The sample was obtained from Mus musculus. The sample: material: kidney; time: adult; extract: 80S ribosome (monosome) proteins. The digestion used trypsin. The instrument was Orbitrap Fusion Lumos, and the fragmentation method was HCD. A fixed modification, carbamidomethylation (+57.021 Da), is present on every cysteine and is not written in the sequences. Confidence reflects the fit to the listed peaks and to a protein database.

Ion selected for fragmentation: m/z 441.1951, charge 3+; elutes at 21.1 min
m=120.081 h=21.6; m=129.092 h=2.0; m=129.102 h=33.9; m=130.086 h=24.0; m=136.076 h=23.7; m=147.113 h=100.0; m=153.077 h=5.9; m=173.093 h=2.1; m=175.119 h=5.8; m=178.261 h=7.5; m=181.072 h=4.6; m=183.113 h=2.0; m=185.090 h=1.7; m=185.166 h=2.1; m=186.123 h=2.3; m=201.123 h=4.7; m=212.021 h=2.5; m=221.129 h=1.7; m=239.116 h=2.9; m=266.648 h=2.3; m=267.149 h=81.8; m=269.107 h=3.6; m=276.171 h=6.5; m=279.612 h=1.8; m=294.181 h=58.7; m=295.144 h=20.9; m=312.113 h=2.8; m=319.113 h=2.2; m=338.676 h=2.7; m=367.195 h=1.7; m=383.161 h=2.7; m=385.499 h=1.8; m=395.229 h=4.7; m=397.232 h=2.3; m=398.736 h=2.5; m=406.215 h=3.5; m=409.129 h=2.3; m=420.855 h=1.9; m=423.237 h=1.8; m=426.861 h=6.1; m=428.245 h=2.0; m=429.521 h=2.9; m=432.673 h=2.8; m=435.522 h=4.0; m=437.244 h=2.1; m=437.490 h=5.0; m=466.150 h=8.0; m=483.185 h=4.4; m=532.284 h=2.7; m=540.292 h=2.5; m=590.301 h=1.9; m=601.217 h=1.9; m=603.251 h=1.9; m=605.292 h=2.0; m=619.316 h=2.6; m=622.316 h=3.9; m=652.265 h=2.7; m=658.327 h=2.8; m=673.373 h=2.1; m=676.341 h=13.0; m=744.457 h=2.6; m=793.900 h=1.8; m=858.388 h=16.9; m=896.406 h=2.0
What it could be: {"[+43.0058]-HMNGYGSHTFK": "90%"}
PTMs: carbamylation on the N-terminus; Calculated monoisotopic mass: 1320.5670 Da; Mass error: -2.6 ppm; Explained intensity: 59%; Cleavages seen: 8 of 10; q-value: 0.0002
Peaks accounted for: Imm-F = 120.081, y1-18 = 129.102, y1-17 = 130.086, Imm-Y = 136.076, y1 = 147.113, a1 = 153.077, b1 = 181.072, internal HT = 239.116, y4^2 = 266.648, y2-18 = 276.171, y2 = 294.181, b2 = 312.113, y6^2 = 338.676, y3 = 395.229, b3-17 = 409.129, parent-17^3 = 435.522, b4-17 = 466.150, y4 = 532.284, y5 = 619.316, y6-18 = 658.327, y6 = 676.341